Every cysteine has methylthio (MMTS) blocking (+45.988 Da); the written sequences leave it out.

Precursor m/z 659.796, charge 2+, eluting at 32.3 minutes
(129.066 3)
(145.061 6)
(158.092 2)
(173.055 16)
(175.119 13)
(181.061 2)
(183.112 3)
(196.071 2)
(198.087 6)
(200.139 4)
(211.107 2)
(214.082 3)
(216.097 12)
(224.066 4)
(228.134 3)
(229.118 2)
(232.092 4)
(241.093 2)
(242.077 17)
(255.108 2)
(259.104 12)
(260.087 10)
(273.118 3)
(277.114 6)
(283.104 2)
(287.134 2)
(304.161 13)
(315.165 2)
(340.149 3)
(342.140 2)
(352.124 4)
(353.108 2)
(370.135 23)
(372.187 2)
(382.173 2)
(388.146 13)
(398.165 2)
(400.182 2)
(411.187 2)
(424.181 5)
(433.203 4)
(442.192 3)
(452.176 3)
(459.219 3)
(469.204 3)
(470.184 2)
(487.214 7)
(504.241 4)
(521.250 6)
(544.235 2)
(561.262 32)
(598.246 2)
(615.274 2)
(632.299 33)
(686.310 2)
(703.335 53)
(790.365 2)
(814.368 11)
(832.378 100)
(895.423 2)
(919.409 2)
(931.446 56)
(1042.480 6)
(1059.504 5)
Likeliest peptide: DGSQVEAAGAEER
Match confidence: high
Modifications: none | Elemental formula: C51H83N17O24 | Intensity explained: 88% | Bonds covered: 11 of 12 | Residues whose order the peaks leave open: D1-G2
Labelled peaks:
internal-AG 129.066
a2 145.061
y1-NH3 158.092
b2 173.055
y1 175.119
internal-SQ-H2O 198.087
internal-QV-CO 200.139
internal-VE-H2O 211.107
internal-SQ 216.097
internal-QV 228.134
internal-VE 229.118
a3 232.092
b3-H2O 242.077
internal-GSQ-H2O 255.108
b3 260.087
internal-GSQ 273.118
y2-NH3 287.134
y2 304.161
internal-SQV 315.165
b4-H2O 370.135
internal-GSQV 372.187
b4 388.146
y3 433.203
a5 459.219
b5-H2O 469.204
b5-NH3 470.184
b5 487.214
y4 504.241
y10-H2O++ 521.250
y5-NH3 544.235
y5 561.262
b6-H2O 598.246
y6-NH3 615.274
y6 632.299
y7-NH3 686.310
y7 703.335
y8-H2O 814.368
y8 832.378
y9 931.446
y10-NH3 1042.480
y10 1059.504

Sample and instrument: Sample species: Marchantia polymorpha. The proteins underwent trypsin digestion. Note that the data were acquired on Orbitrap Exploris 480 with HCD fragmentation.